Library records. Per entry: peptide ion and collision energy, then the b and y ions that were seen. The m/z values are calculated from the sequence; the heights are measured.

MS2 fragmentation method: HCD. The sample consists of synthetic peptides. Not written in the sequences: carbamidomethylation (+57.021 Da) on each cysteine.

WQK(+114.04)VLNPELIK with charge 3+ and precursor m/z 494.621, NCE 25
	147.11 ... 6.0 "y1"
	260.20 ... 3.0 "y2"
	300.19 ... 35.0 "y5^2+"
	315.15 ... 9.0 "b2"
	328.68 ... 4.0 "b4^2+"
	357.21 ... 5.0 "y6^2+"
	373.28 ... 6.0 "y3"
	385.22 ... 6.0 "b5^2+"
	413.76 ... 2.0 "y7^2+"
	442.24 ... 5.0 "b6^2+"
	502.32 ... 5.0 "y4"
	557.28 ... 5.0 "b3"
	584.36 ... 12.0 "y9^2+"
	599.38 ... 100.0 "y5"
	611.83 ... 1.0 "b9^2+"
	648.39 ... 4.0 "y10^2+"
	656.35 ... 14.0 "b4"
	713.42 ... 37.0 "y6"
	769.44 ... 9.0 "b5"
	826.50 ... 15.0 "y7"
	883.48 ... 6.0 "b6"
	925.57 ... 2.0 "y8"

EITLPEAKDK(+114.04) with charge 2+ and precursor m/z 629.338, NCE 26
	243.13 ... 8.0 "b2"
	261.16 ... 1.0 "y1"
	344.18 ... 20.0 "b3"
	401.21 ... 16.0 "y6^2+"
	457.27 ... 5.0 "b4"
	457.75 ... 3.0 "y7^2+"
	504.28 ... 3.0 "y3"
	508.27 ... 1.0 "y8^2+"
	575.31 ... 5.0 "y4"
	704.36 ... 2.0 "y5"
	801.41 ... 100.0 "y6"
	914.49 ... 8.0 "y7"
	997.52 ... 2.0 "b9"
	1015.54 ... 15.0 "y8"

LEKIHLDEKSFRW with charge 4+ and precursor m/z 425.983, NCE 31
	205.10 ... 3.0 "y1"
	243.13 ... 12.0 "b2"
	298.15 ... 5.0 "y4^2+"
	311.19 ... 3.0 "b5^2+"
	361.20 ... 14.0 "y2"
	362.20 ... 16.0 "y5^2+"
	371.23 ... 6.0 "b3"
	398.56 ... 3.0 "b10^3+"
	406.54 ... 3.0 "y9^3+"
	425.25 ... 18.0 "b7^2+"
	426.72 ... 34.0 "y6^2+"
	484.24 ... 13.0 "y7^2+"
	486.93 ... 17.0 "y11^3+"
	489.77 ... 3.0 "b8^2+"
	508.27 ... 38.0 "y3"
	529.95 ... 18.0 "y12^3+"
	540.78 ... 19.0 "y8^2+"
	595.30 ... 100.0 "y4"
	609.31 ... 46.0 "y9^2+"
	621.37 ... 6.0 "b5"
	665.85 ... 27.0 "y10^2+"
	723.39 ... 10.0 "y5"
	852.44 ... 7.0 "y6"
	967.46 ... 11.0 "y7"
	1080.55 ... 8.0 "y8"

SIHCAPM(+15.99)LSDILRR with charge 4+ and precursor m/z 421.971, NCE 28
	175.12 ... 11.0 "y1"
	201.12 ... 7.0 "b2"
	279.20 ... 39.0 "y4^2+"
	285.13 ... 5.0 "b5^2+"
	333.66 ... 29.0 "b6^2+"
	336.71 ... 6.0 "y5^2+"
	338.18 ... 9.0 "b3"
	372.88 ... 49.0 "y9^3+"
	380.23 ... 48.0 "y6^2+"
	407.17 ... 5.0 "b7^2+"
	436.77 ... 100.0 "y7^2+"
	444.30 ... 1.0 "y3"
	495.59 ... 19.0 "y12^3+"
	498.21 ... 11.0 "b4"
	510.29 ... 36.0 "y8^2+"
	557.39 ... 2.0 "y4"
	558.81 ... 25.0 "y9^2+"
	569.25 ... 30.0 "b5"
	594.33 ... 2.0 "y10^2+"
	674.35 ... 5.0 "y11^2+"
	813.34 ... 4.0 "b7"

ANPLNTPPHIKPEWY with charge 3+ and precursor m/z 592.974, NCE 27
	182.08 ... 33.3 "y1"
	186.09 ... 56.4 "b2"
	283.14 ... 5.1 "b3"
	368.16 ... 12.8 "y2"
	486.75 ... 2.6 "y7^2+"
	535.28 ... 5.1 "y8^2+"
	583.80 ... 48.7 "y9^2+"
	592.33 ... 10.3 "b11^2+"
	594.26 ... 15.4 "y4"
	634.33 ... 10.3 "y10^2+"
	691.35 ... 30.8 "y11^2+"
	722.35 ... 7.7 "y5"
	747.89 ... 18.0 "y12^2+"
	796.42 ... 100.0 "y13^2+"
	835.43 ... 5.1 "y6"
	972.49 ... 2.6 "y7"
	1069.55 ... 5.1 "y8"
	1166.60 ... 15.4 "y9"

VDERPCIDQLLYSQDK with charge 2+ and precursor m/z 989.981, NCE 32
	147.11 ... 15.1 "y1"
	262.14 ... 32.9 "y2"
	390.20 ... 15.1 "y3"
	477.23 ... 61.6 "y4"
	500.25 ... 15.1 "b4"
	557.25 ... 23.3 "b9^2+"
	613.80 ... 16.4 "b10^2+"
	640.29 ... 37.0 "y5"
	670.34 ... 6.8 "b11^2+"
	753.38 ... 15.1 "y6"
	818.41 ... 11.0 "y13^2+"
	870.41 ... 5.5 "b7"
	882.93 ... 100.0 "y14^2+"
	985.44 ... 31.5 "b8"
	994.52 ... 5.5 "y8"
	1109.55 ... 5.5 "y9"
	1113.50 ... 23.3 "b9"
	1226.58 ... 23.3 "b10"
	1339.67 ... 32.9 "b11"
	1479.71 ... 11.0 "y12"
	1502.73 ... 16.4 "b12"
	1589.76 ... 6.8 "b13"
	1832.85 ... 8.2 "b15"

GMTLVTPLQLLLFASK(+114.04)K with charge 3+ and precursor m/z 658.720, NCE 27
	147.11 ... 8.0 "y1"
	189.07 ... 22.0 "b2"
	290.12 ... 36.0 "b3"
	347.70 ... 3.0 "y5^2+"
	389.25 ... 9.0 "y2"
	403.20 ... 13.0 "b4"
	404.24 ... 4.0 "y6^2+"
	460.78 ... 2.0 "y7^2+"
	476.28 ... 32.0 "y3"
	502.27 ... 8.0 "b5"
	517.32 ... 2.0 "y8^2+"
	547.32 ... 46.0 "y4"
	581.35 ... 7.0 "y9^2+"
	603.32 ... 4.0 "b6"
	637.90 ... 2.0 "y10^2+"
	686.42 ... 97.0 "y11^2+"
	694.39 ... 95.0 "y5"
	736.95 ... 100.0 "y12^2+"
	786.48 ... 43.0 "y13^2+"
	807.47 ... 83.0 "y6"
	843.02 ... 18.0 "y14^2+"
	893.55 ... 17.0 "y15^2+"
	920.56 ... 40.0 "y7"
	941.51 ... 2.0 "b9"
	1033.64 ... 25.0 "y8"
	1054.60 ... 3.0 "b10"
	1161.70 ... 9.0 "y9"
	1167.68 ... 1.0 "b11"
	1274.78 ... 2.0 "y10"
	1371.84 ... 17.0 "y11"
	1472.88 ... 3.0 "y12"
	1571.95 ... 1.0 "y13"

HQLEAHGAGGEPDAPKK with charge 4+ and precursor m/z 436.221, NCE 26
	147.11 ... 33.0 "y1"
	186.63 ... 15.0 "y3^2+"
	222.15 ... 20.0 "y4^2+"
	266.12 ... 50.0 "b2"
	275.21 ... 23.0 "y2"
	328.19 ... 51.0 "y6^2+"
	358.68 ... 39.0 "b6^2+"
	372.26 ... 99.0 "y3"
	379.21 ... 9.0 "b3"
	387.19 ... 63.0 "b7^2+"
	422.71 ... 27.0 "b8^2+"
	443.30 ... 57.0 "y4"
	451.22 ... 45.0 "b9^2+"
	479.73 ... 100.0 "b10^2+"
	508.25 ... 20.0 "b4"
	544.25 ... 73.0 "b11^2+"
	558.32 ... 48.0 "y5"
	579.29 ... 40.0 "b5"
	617.81 ... 7.0 "y13^2+"
	650.29 ... 8.0 "b13^2+"
	655.38 ... 46.0 "y6"
	685.81 ... 4.0 "b14^2+"
	716.35 ... 14.0 "b6"
	773.37 ... 5.0 "b7"
	844.41 ... 3.0 "b8"
	898.46 ... 5.0 "y9"